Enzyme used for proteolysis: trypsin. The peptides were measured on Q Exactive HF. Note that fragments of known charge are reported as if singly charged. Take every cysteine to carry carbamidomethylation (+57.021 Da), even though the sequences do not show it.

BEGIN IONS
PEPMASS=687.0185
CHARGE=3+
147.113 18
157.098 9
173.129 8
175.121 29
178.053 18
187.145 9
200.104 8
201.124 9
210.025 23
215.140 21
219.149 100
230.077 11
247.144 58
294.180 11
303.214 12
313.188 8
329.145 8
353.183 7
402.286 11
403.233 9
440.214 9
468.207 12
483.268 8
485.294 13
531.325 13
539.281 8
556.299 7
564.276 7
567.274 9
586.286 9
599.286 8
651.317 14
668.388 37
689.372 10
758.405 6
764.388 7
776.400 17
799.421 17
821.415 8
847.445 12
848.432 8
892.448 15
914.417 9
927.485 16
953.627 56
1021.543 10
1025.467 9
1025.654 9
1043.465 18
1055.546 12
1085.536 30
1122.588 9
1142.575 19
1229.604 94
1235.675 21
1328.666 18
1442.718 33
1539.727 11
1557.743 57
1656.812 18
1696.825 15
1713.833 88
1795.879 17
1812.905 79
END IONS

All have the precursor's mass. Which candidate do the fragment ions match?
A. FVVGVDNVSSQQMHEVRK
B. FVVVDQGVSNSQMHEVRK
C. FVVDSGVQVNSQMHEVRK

Final answer: A, FVVGVDNVSSQQMHEVRK.

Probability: 99%
Assigned peaks: y1 (147.113); internal-VG (157.098); a2 (219.149); internal-DN (230.077); b2 (247.144); y2 (303.214); internal-VDN (329.145); y3 (402.286); b4 (403.233); y4 (531.325); y5 (668.388); y6 (799.421); y7 (927.485); y8 (1055.546); y9 (1142.575); y10 (1229.604); y11 (1328.666); y12 (1442.718); y13-18 (1539.727); y13 (1557.743); y14 (1656.812); y15 (1713.833); y16-17 (1795.879); y16 (1812.905)